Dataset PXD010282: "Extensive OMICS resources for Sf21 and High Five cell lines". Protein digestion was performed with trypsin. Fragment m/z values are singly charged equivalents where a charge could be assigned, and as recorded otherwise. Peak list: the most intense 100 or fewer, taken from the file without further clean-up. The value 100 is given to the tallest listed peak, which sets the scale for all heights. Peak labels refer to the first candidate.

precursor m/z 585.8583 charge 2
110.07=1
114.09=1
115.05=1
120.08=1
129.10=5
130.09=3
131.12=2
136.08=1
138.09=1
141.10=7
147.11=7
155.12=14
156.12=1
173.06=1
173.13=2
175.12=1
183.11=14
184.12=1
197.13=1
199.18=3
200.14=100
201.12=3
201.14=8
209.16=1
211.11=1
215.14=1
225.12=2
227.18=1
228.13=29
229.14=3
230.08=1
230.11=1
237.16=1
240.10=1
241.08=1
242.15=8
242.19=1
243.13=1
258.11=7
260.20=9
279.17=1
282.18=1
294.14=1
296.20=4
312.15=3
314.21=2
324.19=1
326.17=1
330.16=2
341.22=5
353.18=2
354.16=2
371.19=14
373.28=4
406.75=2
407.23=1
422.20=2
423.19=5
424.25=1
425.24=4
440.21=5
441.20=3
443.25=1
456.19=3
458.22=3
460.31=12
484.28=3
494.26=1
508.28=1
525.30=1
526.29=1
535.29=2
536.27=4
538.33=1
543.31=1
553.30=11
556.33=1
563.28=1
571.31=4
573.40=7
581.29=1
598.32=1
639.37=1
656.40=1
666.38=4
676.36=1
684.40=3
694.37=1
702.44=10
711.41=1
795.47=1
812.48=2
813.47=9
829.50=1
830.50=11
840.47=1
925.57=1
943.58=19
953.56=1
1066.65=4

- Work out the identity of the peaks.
  y1 +K = 147.11 | y2 +L = 260.20 | y3 +I = 373.28 | y4 +S = 460.31 | y5 +I = 573.40 | y6 +E = 702.44 | y7 +Q = 830.50 | y8 +I = 943.58 | b2 +NI = 228.13 | b3 +I = 341.22 | b5 +QE = 598.32 | y1-H2O = 129.10 | y1-NH3 = 130.09 | y2-H2O = 242.19 | y7-H2O = 812.48 | y7-NH3 = 813.47 | y7-H2O++ = 406.75 | y8-H2O = 925.57 | b2-NH3 = 211.11 | b3-NH3 = 324.19 | b5-NH3 = 581.29 | b6-NH3 = 694.37 | a2 = 200.14 | internal IS-CO = 173.13 | internal IS-H2O = 183.11 | internal II-CO = 199.18 | internal IS = 201.12 | internal EI-CO = 215.14 | internal EI-H2O = 225.12 | internal II = 227.18 | internal QE-CO = 230.11 | internal QE-H2O = 240.10 | internal IQ = 242.15 | internal EI = 243.13 | internal QE = 258.11 | internal ISI-H2O = 296.20 | internal EIS-H2O = 312.15 | internal ISI = 314.21 | internal EIS = 330.16 | internal IQE-H2O = 353.18 | internal IQE = 371.19 | internal EISI = 443.25 | internal QEIS = 458.22 | internal IIQE = 484.28 | internal IS-H2O isotope = 184.12 | a2 isotope = 201.14 | b2 isotope = 229.14

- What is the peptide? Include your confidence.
  1) NIIQEISILK (prob. 0.99)